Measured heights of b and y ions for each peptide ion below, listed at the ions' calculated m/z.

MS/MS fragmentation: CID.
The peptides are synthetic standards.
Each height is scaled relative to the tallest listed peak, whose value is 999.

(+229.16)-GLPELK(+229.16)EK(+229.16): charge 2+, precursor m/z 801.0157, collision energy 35
<pre>
287.192 | 200 "b1"
376.276 | 150 "y1"
400.276 | 350 "b2"
488.334 | 130 "y4^2"
505.318 | 80 "y2"
548.860 | 60 "b6^2"
552.855 | 10 "y5^2"
601.381 | 490 "y6^2"
613.381 | 220 "b7^2"
626.371 | 170 "b4"
657.924 | 80 "y7^2"
739.455 | 140 "b5"
862.576 | 140 "y3"
975.660 | 200 "y4"
1096.713 | 100 "b6"
1104.703 | 20 "y5"
1201.756 | 999 "y6"
1225.756 | 220 "b7"
1314.840 | 80 "y7"
</pre>

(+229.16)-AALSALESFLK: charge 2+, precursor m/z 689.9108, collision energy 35
<pre>
260.197 | 140 "y2"
301.207 | 90 "b1"
312.174 | 50 "y5^2"
368.716 | 30 "y6^2"
372.244 | 150 "b2"
407.265 | 90 "y3"
447.750 | 30 "y8^2"
485.328 | 150 "b3"
494.297 | 609 "y4"
504.292 | 40 "y9^2"
539.811 | 20 "y10^2"
572.361 | 190 "b4"
623.340 | 470 "y5"
643.398 | 999 "b5"
736.424 | 70 "y6"
756.482 | 470 "b6"
807.461 | 50 "y7"
885.524 | 739 "b7"
894.493 | 90 "y8"
972.556 | 420 "b8"
1007.577 | 40 "y9"
1078.614 | 60 "y10"
1119.625 | 140 "b9"
1232.709 | 250 "b10"
</pre>

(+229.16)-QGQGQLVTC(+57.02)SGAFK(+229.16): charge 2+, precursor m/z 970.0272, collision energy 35
<pre>
358.229 | 182 "b1"
376.276 | 409 "y1"
415.250 | 91 "b2"
523.344 | 318 "y2"
543.309 | 250 "b3"
594.381 | 114 "y3"
600.330 | 114 "b4"
651.403 | 250 "y4"
728.389 | 590 "b5"
738.435 | 318 "y5"
841.473 | 613 "b6"
898.465 | 363 "y6"
940.541 | 863 "b7"
999.513 | 999 "y7"
1041.589 | 250 "b8"
1098.582 | 500 "y8"
1201.620 | 136 "b9"
1211.666 | 318 "y9"
1288.652 | 91 "b10"
1339.724 | 68 "y10"
1345.673 | 91 "b11"
1396.746 | 318 "y11"
1416.710 | 227 "b12"
1524.804 | 45 "y12"
1563.779 | 340 "b13"
1581.826 | 409 "y13"
</pre>

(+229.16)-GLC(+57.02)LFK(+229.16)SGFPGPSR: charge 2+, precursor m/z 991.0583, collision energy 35
<pre>
287.192 | 40 "b1"
359.204 | 30 "y3"
400.276 | 170 "b2"
402.704 | 20 "y8^2"
416.225 | 40 "y4"
513.278 | 699 "y5"
560.306 | 250 "b3"
581.333 | 50 "y9^2"
632.878 | 50 "b7^2"
654.867 | 30 "y10^2"
660.346 | 160 "y6"
661.389 | 60 "b8^2"
673.390 | 270 "b4"
711.409 | 60 "y11^2"
717.368 | 250 "y7"
734.923 | 380 "b9^2"
783.449 | 90 "b10^2"
791.424 | 200 "y12^2"
804.400 | 649 "y8"
811.960 | 110 "b11^2"
820.459 | 350 "b5"
847.966 | 80 "y13^2"
860.486 | 20 "b12^2"
904.003 | 300 "b13^2"
1161.658 | 420 "y9"
1177.717 | 490 "b6"
1264.749 | 230 "b7"
1308.726 | 390 "y10"
1321.770 | 250 "b8"
1421.810 | 310 "y11"
1468.839 | 999 "b9"
1565.891 | 20 "b10"
1581.841 | 380 "y12"
1622.913 | 120 "b11"
1694.925 | 80 "y13"
1806.998 | 260 "b13"
</pre>

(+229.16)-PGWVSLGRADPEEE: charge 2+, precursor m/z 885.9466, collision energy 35
<pre>
384.244 | 10 "b2"
503.198 | 50 "y4"
541.819 | 90 "b8^2"
570.324 | 50 "b3"
577.338 | 10 "b9^2"
618.225 | 10 "y5"
634.851 | 999 "b10^2"
669.392 | 40 "b4"
683.377 | 20 "b11^2"
689.262 | 10 "y6"
722.839 | 20 "y13^2"
747.899 | 60 "b12^2"
756.424 | 60 "b5"
812.420 | 260 "b13^2"
845.364 | 50 "y7"
869.508 | 30 "b6"
902.385 | 20 "y8"
926.530 | 20 "b7"
1015.469 | 20 "y9"
1082.631 | 10 "b8"
1102.501 | 30 "y10"
1153.668 | 10 "b9"
1201.570 | 30 "y11"
1268.695 | 80 "b10"
</pre>

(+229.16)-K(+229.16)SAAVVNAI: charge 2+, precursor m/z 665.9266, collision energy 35
<pre>
317.182 | 10 "y3"
408.771 | 220 "b4^2"
416.250 | 10 "y4"
458.305 | 380 "b5^2"
507.839 | 420 "b6^2"
515.319 | 20 "y5"
564.861 | 999 "b7^2"
586.356 | 110 "y6"
587.428 | 70 "b1"
600.379 | 929 "b8^2"
745.497 | 30 "b3"
816.534 | 90 "b4"
915.603 | 170 "b5"
1014.671 | 160 "b6"
1128.714 | 20 "b7"
</pre>

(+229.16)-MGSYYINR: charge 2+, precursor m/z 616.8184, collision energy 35
<pre>
175.119 | 40 "y1"
289.162 | 40 "y2"
361.211 | 200 "b1"
402.246 | 50 "y3"
418.232 | 80 "b2"
436.717 | 10 "y7^2"
505.264 | 160 "b3"
565.309 | 90 "y4"
668.328 | 509 "b4"
728.373 | 100 "y5"
815.405 | 100 "y6"
831.391 | 999 "b5"
872.426 | 619 "y7"
944.475 | 500 "b6"
1058.518 | 500 "b7"
</pre>

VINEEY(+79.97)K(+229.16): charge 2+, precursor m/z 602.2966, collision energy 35
<pre>
213.160 | 30 "b2"
327.203 | 90 "b3"
376.276 | 509 "y1"
439.199 | 40 "y4^2"
456.245 | 100 "b4"
496.220 | 999 "y5^2"
552.762 | 140 "y6^2"
585.288 | 689 "b5"
619.305 | 250 "y2"
748.348 | 90 "y3"
828.318 | 210 "b6"
877.391 | 50 "y4"
991.434 | 110 "y5"
</pre>

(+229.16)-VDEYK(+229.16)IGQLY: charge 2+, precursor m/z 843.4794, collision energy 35
<pre>
295.165 | 10 "y2"
329.239 | 70 "b1"
444.266 | 300 "b2"
547.318 | 270 "b5^2"
573.308 | 130 "b3"
603.860 | 270 "b6^2"
632.371 | 180 "b7^2"
679.364 | 10 "y9^2"
696.400 | 999 "b8^2"
736.371 | 60 "b4"
752.942 | 779 "b9^2"
950.587 | 80 "y6"
1093.629 | 60 "b5"
1113.651 | 180 "y7"
1206.714 | 50 "b6"
1242.693 | 300 "y8"
1263.735 | 30 "b7"
1357.720 | 170 "y9"
1391.793 | 10 "b8"
</pre>